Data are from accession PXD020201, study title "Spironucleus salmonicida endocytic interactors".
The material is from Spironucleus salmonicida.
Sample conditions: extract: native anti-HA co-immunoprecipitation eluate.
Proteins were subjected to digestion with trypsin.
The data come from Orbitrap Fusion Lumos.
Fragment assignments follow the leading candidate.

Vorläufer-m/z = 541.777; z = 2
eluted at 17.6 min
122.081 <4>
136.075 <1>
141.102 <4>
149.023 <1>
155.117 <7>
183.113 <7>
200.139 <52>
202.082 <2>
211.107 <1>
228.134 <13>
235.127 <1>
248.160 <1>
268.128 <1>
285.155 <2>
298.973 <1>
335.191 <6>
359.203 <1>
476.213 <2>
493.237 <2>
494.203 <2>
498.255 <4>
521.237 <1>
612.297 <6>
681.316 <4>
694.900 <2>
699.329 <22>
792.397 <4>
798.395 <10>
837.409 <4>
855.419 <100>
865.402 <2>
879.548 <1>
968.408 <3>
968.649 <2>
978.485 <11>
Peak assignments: y2 = 248.160, y3 = 335.191, y4 = 498.255, y5 = 612.297, y6 = 699.329, y7 = 798.395, y8 = 855.419, b2 = 228.134, b3 = 285.155, y6-H2O = 681.316, y8-H2O = 837.409, b2-NH3 = 211.107, b3-NH3 = 268.128, a2 = 200.139, int SN = 202.082, immonium Y = 136.075
Best match: NIGVSNYSTK
How sure: 99%
Molecular formula: C46H75N13O17 | Cleavages seen: 7 of 9 | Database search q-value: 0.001 | Residues the ladder does not order: N1-I2, T9-K10